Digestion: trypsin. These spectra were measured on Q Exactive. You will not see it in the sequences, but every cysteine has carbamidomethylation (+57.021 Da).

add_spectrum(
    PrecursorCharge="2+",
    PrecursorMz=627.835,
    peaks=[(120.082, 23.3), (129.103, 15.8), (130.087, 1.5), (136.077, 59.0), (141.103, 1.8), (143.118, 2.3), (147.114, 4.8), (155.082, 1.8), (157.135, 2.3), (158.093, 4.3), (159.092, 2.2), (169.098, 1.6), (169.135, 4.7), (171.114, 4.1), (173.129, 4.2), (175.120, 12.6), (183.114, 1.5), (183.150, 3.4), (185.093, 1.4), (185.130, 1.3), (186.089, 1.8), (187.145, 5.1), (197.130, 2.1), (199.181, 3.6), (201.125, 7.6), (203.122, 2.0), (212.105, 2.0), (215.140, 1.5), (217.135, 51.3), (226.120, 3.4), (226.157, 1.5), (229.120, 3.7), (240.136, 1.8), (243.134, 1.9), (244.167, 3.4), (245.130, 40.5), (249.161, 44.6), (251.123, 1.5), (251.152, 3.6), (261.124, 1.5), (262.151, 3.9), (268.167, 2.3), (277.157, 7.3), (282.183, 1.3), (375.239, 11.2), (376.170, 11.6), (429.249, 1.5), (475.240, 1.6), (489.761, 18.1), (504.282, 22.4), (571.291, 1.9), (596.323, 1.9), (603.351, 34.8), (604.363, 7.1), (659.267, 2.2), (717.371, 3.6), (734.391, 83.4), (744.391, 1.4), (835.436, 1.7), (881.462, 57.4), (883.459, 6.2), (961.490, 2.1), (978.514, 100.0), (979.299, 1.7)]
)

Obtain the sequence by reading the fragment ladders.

A neutral mass of 1253.655 Da follows from the precursor at m/z 627.835 with charge 2+.

Start at 19.018 (water plus a proton) and follow the y series from the C-terminus:
y1 175.120: +156.102 = R
y2 262.151: +87.031 = S
y3 375.239: +113.088 = L/I
y4 504.282: +129.043 = E
y5 603.351: +99.069 = V
y6 734.391: +131.040 = M
y7 881.462: +147.071 = F
y8 978.514: +97.052 = P
Beyond the last y ion, up to the whole peptide (MH+): 276.15 = a mass that would fit L/I + Y

So far the sequence reads <276.15>PFMVELSR, with masses in place of the unread parts. Any L could be I.

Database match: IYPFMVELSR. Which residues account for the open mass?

The gap of 276.15 is IY, calculated 276.147.
The peptide's calculated mass is 1253.648 Da.

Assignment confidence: 99%
Annotation: 120.082: imm. F; 136.077: imm. Y; 158.093: y1-NH3; 173.129: int. LS-CO; 175.120: y1; 183.114: int. LS-H2O; 201.125: int. LS; 215.140: int. EL-CO; 217.135: int. PF-CO; 229.120: int. VE; 243.134: int. EL; 245.130: int. PF; 249.161: a2; 261.124: int. YP; 262.151: y2; 277.157: b2; 375.239: y3; 376.170: int. PFM; 475.240: int. PFMV; 489.761: y8^2; 504.282: y4; 571.291: y9^2; 603.351: y5; 717.371: y6-NH3; 734.391: y6; 881.462: y7; 961.490: y8-NH3; 978.514: y8